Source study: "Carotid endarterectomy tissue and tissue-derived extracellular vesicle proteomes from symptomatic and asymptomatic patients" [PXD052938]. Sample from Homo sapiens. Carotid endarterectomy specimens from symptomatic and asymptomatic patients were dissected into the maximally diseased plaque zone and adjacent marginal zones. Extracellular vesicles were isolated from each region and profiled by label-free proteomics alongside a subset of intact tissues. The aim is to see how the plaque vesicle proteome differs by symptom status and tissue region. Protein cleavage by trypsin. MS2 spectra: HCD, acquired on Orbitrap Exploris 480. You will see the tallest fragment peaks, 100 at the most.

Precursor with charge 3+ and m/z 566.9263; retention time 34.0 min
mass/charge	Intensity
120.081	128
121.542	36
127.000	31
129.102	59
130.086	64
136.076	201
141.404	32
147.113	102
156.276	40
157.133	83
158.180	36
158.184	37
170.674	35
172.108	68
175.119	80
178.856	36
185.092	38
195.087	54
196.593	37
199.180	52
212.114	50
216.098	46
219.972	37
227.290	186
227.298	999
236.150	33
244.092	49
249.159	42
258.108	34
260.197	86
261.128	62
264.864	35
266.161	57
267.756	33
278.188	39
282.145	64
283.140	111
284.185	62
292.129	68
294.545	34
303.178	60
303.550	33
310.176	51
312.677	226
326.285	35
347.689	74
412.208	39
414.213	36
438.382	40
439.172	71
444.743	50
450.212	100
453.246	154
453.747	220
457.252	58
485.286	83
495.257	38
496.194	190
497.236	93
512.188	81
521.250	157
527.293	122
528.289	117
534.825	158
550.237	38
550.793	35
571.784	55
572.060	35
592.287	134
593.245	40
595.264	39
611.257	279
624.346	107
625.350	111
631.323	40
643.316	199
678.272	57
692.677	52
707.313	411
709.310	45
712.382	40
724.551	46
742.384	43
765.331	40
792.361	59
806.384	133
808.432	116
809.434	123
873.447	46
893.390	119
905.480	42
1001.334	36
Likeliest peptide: DWHGVP[Oxidation]GQVDAAM[Oxidation]AGR - outside chance
Precursor neutral mass: 1697.757 Da
Peaks accounted for: y1+ (175.12), internal-DAA (258.11), y5++ (261.13), y3+ (303.18), b3+ (439.17), y4+ (450.21), y5-CH4SO+ (457.25), b4+ (496.19), y5+ (521.25), y6-CH4SO+ (528.29), y6+ (592.29), b5+ (595.26), y7-CH4SO+ (643.32), y7+ (707.31), y8-CH4SO+ (742.38), b7+ (765.33), y8+ (806.38), b8+ (893.39)